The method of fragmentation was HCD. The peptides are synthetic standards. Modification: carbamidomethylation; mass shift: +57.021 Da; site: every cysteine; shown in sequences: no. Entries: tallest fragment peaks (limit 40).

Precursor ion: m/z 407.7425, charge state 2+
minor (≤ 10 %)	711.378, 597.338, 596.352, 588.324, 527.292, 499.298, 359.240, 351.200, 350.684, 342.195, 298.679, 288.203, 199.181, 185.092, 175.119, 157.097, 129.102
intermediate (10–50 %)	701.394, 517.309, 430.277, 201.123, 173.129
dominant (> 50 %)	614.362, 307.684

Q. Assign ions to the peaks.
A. internal SP-28 157.097; a2 173.129; y1 175.119; internal SP 185.092; b2 201.123; y2 288.203; y6-18(2+) 298.679; y6(2+) 307.684; y7-18(2+) 342.195; y7(2+) 351.200; y3 359.240; y4 430.277; y5-18 499.298; y5 517.309; y6-18 596.352; y6-17 597.338; y6 614.362; y7 701.394

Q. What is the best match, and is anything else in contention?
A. ISPSAALR, probability 0.99

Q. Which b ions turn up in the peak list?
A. b2.

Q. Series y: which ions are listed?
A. y1, y2, y3, y4, y5, y6 and y7.

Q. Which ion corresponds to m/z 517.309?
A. At m/z 517.309 the ion is y5, which denotes the last 5 residues (SAALR), charge 1+.